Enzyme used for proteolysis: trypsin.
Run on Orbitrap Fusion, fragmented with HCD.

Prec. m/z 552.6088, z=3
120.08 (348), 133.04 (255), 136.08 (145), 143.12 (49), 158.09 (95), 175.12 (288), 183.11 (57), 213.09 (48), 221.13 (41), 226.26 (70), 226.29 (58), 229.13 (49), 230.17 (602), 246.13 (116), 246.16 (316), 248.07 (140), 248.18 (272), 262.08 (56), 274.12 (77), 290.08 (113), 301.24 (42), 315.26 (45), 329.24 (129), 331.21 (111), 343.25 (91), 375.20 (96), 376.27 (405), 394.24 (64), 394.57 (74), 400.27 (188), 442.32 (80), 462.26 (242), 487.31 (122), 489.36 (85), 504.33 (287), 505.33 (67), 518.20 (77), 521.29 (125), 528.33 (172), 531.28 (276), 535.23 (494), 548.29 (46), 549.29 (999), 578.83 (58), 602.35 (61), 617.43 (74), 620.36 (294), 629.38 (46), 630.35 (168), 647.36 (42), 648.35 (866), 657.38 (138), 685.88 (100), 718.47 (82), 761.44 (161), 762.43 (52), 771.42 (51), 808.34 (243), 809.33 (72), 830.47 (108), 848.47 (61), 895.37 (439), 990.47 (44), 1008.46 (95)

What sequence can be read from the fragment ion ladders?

Charge 3+ and m/z 552.6088 put the neutral mass of the precursor at 1654.805 Da.

y ladder from the C-terminus, baseline water + proton = 19.018:
y1 175.12: +156.10 = R
y2 246.16: +71.04 = A
y3 375.20: +129.04 = E
y4 535.23: +160.03 = C(+57.02)
y6 808.34: +273.11 = perhaps C(+57.02) + L/I, or S + W (order unknown)
y7 895.37: +87.03 = S
y8 1008.46: +113.09 = L/I
Remainder from the last y ion to MH+: 647.35 = residues left unassigned

b series, read from the N-terminus, beginning at a proton (1.007):
b1 331.21: +330.20 = T with the terminal +229.16
b2 462.26: +131.05 = M
b3 549.29: +87.03 = S
b4 648.35: +99.06 = V
b5 761.44: +113.09 = L/I
b6 848.47: +87.03 = S

These steps get as far as [TMT6plex]-TMSVLS<273.11>C[Carbamidomethyl]EAR, leaving the gaps open. L stands for leucine or isoleucine, which have the same mass.

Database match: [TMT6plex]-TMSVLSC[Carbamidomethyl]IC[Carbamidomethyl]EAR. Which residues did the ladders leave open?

273.11 = C[Carbamidomethyl]I (calculated 273.115)
Calculated mass 1654.804 Da; observed 1654.805 Da.

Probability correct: 0.99
Marked peaks:
immonium C(cam): 133.04
y1-NH3: 158.09
y1: 175.12
y2-NH3: 229.13
intact tag: 230.17
int C[Carbamidomethyl]I-CO: 246.13
y2: 246.16
int SC[Carbamidomethyl]: 248.07
int C[Carbamidomethyl]E-CO: 262.08
int C[Carbamidomethyl]I: 274.12
int C[Carbamidomethyl]E: 290.08
b1: 331.21
y3: 375.20
b2: 462.26
y4-NH3: 518.20
a3: 521.29
b3-H2O: 531.28
y4: 535.23
b3: 549.29
a4: 620.36
b4-H2O: 630.35
b4: 648.35
b5: 761.44
y6: 808.34
b6-H2O: 830.47
b6: 848.47
y7: 895.37
y8: 1008.46